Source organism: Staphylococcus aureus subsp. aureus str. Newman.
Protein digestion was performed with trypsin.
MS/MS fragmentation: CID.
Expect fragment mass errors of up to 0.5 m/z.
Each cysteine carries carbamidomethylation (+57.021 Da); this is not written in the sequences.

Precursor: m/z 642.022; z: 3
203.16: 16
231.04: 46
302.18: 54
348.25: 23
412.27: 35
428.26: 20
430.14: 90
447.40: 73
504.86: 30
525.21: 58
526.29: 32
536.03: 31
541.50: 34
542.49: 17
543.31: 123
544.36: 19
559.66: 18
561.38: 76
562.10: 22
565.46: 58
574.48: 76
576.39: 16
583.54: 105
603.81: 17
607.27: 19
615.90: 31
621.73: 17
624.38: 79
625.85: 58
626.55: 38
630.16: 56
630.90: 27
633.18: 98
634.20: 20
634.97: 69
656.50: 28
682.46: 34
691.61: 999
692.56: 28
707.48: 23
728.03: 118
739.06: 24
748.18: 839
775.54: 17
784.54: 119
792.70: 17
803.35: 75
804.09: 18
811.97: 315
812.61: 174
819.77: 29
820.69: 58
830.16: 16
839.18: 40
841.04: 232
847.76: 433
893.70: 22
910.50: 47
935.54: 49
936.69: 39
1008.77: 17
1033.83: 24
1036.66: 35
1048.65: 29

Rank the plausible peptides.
{"DDAQIIFIDTPGIHK[Label:13C(6)15N(2)]PK[Label:13C(6)15N(2)]": "almost certain"}

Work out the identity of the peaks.
231.04 = b2; 302.18 = b3; 430.14 = b4; 447.40 = y8++; 504.86 = y9++; 543.31 = b5; 544.36 = b5 isotope; 561.38 = y10++; 656.50 = b6; 691.61 = y12++; 748.18 = y13++; 803.35 = b7; 811.97 = y14++; 847.76 = y15++; 893.70 = y8

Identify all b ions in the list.
b2, b3, b4, b5, b6 and b7.